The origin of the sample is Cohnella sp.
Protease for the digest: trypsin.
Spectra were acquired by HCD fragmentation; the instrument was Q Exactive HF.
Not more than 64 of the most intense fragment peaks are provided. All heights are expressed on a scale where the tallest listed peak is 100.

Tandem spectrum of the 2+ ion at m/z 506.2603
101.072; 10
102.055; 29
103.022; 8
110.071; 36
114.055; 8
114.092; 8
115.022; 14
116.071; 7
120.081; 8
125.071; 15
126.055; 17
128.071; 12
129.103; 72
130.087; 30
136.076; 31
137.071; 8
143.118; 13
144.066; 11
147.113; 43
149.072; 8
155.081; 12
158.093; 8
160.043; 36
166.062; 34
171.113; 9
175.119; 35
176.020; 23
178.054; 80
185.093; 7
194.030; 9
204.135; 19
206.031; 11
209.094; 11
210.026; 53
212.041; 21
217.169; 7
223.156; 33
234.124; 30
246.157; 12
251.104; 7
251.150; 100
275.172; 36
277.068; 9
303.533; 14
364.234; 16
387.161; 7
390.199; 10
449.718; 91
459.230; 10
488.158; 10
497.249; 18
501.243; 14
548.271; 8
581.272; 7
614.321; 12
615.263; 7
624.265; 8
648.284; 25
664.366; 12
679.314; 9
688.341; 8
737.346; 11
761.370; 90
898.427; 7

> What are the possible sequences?
LHLEEDAGK, 99%

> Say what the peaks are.
- imm(E), 102.055
- imm(H), 110.071
- y1-H2O+, 129.103
- y1-NH3+, 130.087
- y1+, 147.113
- y2+, 204.135
- a2+, 223.156
- b2+, 251.150
- y3+, 275.172
- b3+, 364.234
- y4+, 390.199
- y8++, 449.718
- precursor-H2O++, 497.249
- y6+, 648.284
- b6+, 737.346
- y7+, 761.370
- y8+, 898.427

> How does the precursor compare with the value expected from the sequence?
Using the theoretical m/z of 506.2589, one obtains an error of +2.7 ppm.

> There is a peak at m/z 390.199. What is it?
m/z 390.199: y4+, the last 4 residues (DAGK), charge 1+.